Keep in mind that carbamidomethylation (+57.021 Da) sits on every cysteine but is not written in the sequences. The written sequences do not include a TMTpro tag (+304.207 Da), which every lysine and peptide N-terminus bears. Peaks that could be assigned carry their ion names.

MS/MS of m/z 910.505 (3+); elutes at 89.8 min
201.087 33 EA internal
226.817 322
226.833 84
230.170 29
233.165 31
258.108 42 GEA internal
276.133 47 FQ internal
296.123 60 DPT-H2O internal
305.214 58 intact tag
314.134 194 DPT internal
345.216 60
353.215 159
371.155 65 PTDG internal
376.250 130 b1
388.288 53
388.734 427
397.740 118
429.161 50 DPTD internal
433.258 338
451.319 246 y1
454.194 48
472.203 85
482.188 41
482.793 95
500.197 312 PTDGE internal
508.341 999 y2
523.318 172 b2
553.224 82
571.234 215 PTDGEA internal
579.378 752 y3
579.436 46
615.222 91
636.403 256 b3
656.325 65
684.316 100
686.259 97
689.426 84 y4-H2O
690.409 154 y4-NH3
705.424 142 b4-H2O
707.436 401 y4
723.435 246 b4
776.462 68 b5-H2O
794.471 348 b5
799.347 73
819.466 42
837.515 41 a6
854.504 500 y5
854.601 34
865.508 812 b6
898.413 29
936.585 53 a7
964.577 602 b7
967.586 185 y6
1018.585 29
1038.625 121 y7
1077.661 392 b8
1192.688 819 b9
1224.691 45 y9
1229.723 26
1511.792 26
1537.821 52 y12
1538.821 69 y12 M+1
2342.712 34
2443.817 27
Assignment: AFLSAAVLDPTDGEALFQAGK, 0.99
PTMs: only the fixed ones; Calculated mass: 2728.4933 Da; Explained intensity: 77%; Taxon: Bdellovibrio bacteriovorus; Precursor neutral mass: 2728.493 Da; Residues whose order the peaks leave open: P10-D12, G13-E14

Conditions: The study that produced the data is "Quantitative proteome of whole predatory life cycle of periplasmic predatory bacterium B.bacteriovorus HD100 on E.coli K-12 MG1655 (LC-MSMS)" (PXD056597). Biological source: Bdellovibrio bacteriovorus HD100. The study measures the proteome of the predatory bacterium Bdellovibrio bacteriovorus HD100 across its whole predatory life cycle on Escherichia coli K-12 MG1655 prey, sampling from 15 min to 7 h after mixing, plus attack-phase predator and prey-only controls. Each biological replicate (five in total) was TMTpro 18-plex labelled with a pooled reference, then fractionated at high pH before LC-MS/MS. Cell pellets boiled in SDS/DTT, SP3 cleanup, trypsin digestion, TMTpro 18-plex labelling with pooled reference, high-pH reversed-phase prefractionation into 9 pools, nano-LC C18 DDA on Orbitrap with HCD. Sample details: strain: HD100 and K-12 MG1655; material: cell pellet; genotype: wild type; medium: Ca/HEPES buffer. The proteins underwent trypsin digestion. Spectra from Orbitrap Fusion Lumos.